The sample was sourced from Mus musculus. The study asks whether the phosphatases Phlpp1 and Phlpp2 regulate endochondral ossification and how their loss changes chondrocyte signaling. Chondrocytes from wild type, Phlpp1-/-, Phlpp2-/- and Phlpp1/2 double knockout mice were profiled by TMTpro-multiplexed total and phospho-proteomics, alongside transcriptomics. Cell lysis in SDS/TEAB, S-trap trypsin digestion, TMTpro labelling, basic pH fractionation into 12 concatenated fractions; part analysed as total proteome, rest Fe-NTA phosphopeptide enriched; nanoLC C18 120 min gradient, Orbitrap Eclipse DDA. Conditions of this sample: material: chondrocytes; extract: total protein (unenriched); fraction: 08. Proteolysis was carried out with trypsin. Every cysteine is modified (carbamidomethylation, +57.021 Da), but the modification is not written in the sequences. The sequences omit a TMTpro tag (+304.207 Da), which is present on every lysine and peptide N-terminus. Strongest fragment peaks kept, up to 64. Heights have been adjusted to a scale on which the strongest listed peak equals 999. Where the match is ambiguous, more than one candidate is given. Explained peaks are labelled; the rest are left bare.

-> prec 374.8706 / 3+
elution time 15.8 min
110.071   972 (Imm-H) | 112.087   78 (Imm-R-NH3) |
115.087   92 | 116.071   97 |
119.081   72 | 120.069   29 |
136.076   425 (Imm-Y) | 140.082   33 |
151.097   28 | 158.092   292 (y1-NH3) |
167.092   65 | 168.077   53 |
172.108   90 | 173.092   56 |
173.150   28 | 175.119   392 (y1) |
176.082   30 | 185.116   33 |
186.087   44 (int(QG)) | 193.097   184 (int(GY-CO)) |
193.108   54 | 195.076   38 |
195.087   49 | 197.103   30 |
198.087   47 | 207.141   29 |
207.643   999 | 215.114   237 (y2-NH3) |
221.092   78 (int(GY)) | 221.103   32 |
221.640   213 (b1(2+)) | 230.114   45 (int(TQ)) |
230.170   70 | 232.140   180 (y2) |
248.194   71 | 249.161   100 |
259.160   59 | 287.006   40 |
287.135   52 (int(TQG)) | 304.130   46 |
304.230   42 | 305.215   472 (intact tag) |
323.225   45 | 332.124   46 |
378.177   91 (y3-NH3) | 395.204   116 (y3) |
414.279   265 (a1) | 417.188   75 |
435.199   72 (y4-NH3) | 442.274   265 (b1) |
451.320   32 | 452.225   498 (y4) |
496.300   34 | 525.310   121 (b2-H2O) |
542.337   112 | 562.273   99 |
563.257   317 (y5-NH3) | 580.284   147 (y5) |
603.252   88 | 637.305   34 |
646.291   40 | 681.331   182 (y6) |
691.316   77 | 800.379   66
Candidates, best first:
1) HTQGYGR (high)
Modifications: only the fixed ones
Formula: C42[13C]7H76N14[15N]2O14
Theoretical neutral mass: 1121.5902 Da
Protein match: LIX1-like protein (Lix1l, Q8BQ89)
Protein positions: 91-97